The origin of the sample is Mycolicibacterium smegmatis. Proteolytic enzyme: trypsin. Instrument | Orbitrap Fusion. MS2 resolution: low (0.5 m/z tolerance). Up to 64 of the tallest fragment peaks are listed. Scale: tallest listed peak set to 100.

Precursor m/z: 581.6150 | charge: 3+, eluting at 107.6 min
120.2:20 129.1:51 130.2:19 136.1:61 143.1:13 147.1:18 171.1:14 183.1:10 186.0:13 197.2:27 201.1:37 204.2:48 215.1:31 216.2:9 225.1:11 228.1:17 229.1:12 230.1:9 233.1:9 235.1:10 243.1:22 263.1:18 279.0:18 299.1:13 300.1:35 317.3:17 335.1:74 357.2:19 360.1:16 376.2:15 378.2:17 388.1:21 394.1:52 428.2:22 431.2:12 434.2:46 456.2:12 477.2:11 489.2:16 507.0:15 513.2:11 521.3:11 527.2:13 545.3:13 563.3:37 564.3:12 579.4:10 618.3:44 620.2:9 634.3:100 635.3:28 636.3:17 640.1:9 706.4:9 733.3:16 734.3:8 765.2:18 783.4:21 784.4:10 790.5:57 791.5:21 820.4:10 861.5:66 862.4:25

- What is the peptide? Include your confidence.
  ELYDDFVAGVAEVMGK
Match confidence: 0.99

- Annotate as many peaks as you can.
  120.2: Imm-F; 129.1: y1-H2O+; 136.1: Imm-Y; 147.1: y1+; 204.2: y2+; 215.1: a2+; 243.1: b2+; 335.1: y3+; 431.2: y9++; 434.2: y4+; 477.2: b8++; 521.3: b4+; 545.3: y5-H2O+ or y11-H2O++; 563.3: y5+; 564.3: y5+ isotope; 618.3: b5-H2O+; 634.3: y6+; 635.3: y6+ isotope; 733.3: y7+; 734.3: y7+ isotope; 783.4: b6+; 784.4: b6+ isotope; 790.5: y8+; 791.5: y8+ isotope; 861.5: y9+; 862.4: y9+ isotope